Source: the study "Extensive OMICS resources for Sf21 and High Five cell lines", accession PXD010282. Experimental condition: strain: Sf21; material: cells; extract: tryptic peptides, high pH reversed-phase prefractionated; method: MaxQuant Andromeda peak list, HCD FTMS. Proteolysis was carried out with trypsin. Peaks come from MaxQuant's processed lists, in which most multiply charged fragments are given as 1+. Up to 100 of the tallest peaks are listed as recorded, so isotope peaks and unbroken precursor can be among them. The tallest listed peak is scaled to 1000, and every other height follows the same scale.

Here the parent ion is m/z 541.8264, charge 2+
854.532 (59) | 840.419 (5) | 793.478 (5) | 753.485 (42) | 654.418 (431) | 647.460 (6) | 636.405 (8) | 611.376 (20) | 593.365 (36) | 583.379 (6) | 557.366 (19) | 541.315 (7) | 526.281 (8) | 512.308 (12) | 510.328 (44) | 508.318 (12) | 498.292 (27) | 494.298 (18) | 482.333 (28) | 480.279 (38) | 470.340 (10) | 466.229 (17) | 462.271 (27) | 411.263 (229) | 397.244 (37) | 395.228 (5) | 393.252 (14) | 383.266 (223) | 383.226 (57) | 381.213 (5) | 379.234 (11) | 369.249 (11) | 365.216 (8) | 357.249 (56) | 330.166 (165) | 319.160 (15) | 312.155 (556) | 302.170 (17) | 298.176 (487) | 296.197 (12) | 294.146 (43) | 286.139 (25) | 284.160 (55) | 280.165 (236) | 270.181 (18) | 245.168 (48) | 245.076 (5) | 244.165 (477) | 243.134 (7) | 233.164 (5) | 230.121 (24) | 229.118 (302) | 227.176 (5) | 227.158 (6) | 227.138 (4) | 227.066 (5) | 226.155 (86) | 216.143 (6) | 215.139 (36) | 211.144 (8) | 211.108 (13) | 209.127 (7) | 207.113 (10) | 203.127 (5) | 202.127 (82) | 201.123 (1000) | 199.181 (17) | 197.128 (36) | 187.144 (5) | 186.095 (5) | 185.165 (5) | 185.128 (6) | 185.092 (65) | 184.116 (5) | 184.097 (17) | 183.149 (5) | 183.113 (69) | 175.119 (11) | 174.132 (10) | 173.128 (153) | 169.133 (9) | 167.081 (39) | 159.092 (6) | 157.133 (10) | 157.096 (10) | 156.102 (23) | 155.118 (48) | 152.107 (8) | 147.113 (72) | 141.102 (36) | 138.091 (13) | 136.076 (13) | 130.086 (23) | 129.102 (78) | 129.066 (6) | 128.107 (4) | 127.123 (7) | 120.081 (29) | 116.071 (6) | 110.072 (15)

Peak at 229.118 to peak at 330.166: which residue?
With a residue mass of 101.048, threonine (T) matches the gap of 101.048.

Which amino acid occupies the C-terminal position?
It is lysine (K).

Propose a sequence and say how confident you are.
DLTVPSLIPK
Match confidence: 0.99

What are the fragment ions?
y1-H2O = 129.102, y1-NH3 = 130.086, y1 = 147.113, PS-CO internal = 157.096, PS-H2O internal = 167.081, VP-CO internal = 169.133, IP-CO internal = 183.149, PS internal = 185.092, PS internal iso1 = 186.095, LT-CO internal = 187.144, VP internal = 197.128, LI-CO internal = 199.181, a2 = 201.123, a2 iso1 = 202.127, b2-H2O = 211.108, IP internal = 211.144, LT internal = 215.139, LT internal iso1 = 216.143, y2-H2O = 226.155, y2-NH3 = 227.138, y2-H2O iso1 = 227.158, LI internal = 227.176, b2 = 229.118, b2 iso1 = 230.121, y2 = 244.165, y2 iso1 = 245.168, y5-H2O^2+ = 270.181, TVP-H2O internal = 280.165, VPS internal = 284.160, TVP internal = 298.176, a3 = 302.170, b3-H2O = 312.155, b3 = 330.166, y3 = 357.249, VPSL internal = 397.244, LTVP internal = 411.263, a5 = 498.292, b5 = 526.281, y5 = 557.366, y6-H2O = 636.405, y6 = 654.418, y7 = 753.485, y8 = 854.532